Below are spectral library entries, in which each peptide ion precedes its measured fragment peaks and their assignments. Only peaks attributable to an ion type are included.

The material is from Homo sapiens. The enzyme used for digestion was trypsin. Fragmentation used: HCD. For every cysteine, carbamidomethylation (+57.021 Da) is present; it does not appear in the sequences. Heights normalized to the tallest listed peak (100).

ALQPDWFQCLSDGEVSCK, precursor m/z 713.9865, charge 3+
101.071  46 imm. Q
102.056  5 imm. E
120.081  100 imm. F
129.102  19 y1-H2O
130.086  5 y1-NH3
133.043  15 imm. C(cam)
147.113  19 y1
157.134  26 a2
159.091  16 imm. W
173.128  20 int(LS-CO)
185.092  4 int(PD-CO)
185.128  22 b2
201.124  7 int(LS)
213.087  22 int(PD)
226.118  5 int(QP)
246.126  5 int(CL-CO)
274.120  5 int(CL)
307.145  7 y2
313.187  7 b3
389.129  6 int(SDGE)
394.173  16 y3
399.165  8 int(PDW)
493.242  9 y4
679.309  17 y6
794.325  6 y7
881.367  19 y8
Confidence: 99%

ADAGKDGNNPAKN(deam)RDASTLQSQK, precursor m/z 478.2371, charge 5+
129.102  100 y1-H2O
130.086  17 y1-NH3
141.102  5 int(PA-CO)
147.113  32 y1
159.077  46 a2
169.097  7 int(PA)
186.124  27 int(GK)
187.072  32 b2
198.088  10 int(QS-H2O)
216.098  11 int(QS)
257.161  13 y2-H2O
258.144  13 y2-NH3
275.172  10 y2
362.202  30 y3
372.189  11 int(DAGK)
472.253  12 y4-H2O
473.235  30 y4-NH3
490.262  19 y4
515.606  11 y14+++
567.300  8 y10++
603.347  10 y5
610.642  8 y17+++
610.977  12 y17+++ isotope
624.812  9 y11++
648.984  19 y18+++
680.348  6 y12-NH3++
688.860  18 y12++
724.379  12 y13++
764.396  8 y14-NH3++
772.905  23 y14++
821.412  6 y15-NH3++
843.362  5 b9
915.462  6 y17++
972.978  9 y18++
Confidence: 99%

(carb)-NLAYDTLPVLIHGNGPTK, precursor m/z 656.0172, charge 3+
136.076  17 imm. Y
158.056  78 b1
215.140  5 int(TL)
243.144  8 a2
271.140  83 b2
310.210  6 int(LPV)
325.154  6 b3-NH3
342.178  34 b3
362.133  22 int(YDT-H2O)
380.145  26 int(YDT)
566.828  69 y11++
573.297  19 y6
623.367  7 y12++
710.357  27 y7
722.400  5 y14-H2O++
731.409  10 y14++
812.940  30 y15++
823.435  18 y8
848.466  5 y16++
936.523  8 y9
1035.590  8 y10
1114.633  6 y11-H2O
1132.648  100 y11
Confidence: 99%